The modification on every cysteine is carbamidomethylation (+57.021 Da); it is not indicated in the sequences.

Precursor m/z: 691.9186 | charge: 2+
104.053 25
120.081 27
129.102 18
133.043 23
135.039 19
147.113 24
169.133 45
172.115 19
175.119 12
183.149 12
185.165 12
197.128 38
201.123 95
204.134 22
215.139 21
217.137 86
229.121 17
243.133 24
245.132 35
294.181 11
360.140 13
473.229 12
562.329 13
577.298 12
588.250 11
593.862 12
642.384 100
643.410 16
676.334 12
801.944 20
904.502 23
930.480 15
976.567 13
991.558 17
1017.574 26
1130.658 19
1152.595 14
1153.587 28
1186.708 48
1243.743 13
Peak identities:
y11++: 642.384
y10: 1186.708
a2: 169.133
b2: 197.128
imm. F: 120.081
y1: 147.113
y1-H2O: 129.102
y8: 976.567
y10++: 593.862
b3: 294.181
Leading candidate: VPPLFVIDEILK (prob. 90%)
Formula: C68H111N13O17
Cleavages seen: 5 of 11
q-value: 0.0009
Organism: Psylliodes chrysocephalus
Measured neutral mass: 1381.823 Da
Residues the ladder does not order: F5-L11

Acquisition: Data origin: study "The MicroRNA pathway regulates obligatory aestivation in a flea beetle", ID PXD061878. Sample: Psylliodes chrysocephalus. Experimental condition: material: whole body, adult females (pool of 4). Cleaved with trypsin. How were the spectra acquired? On Q Exactive, using HCD.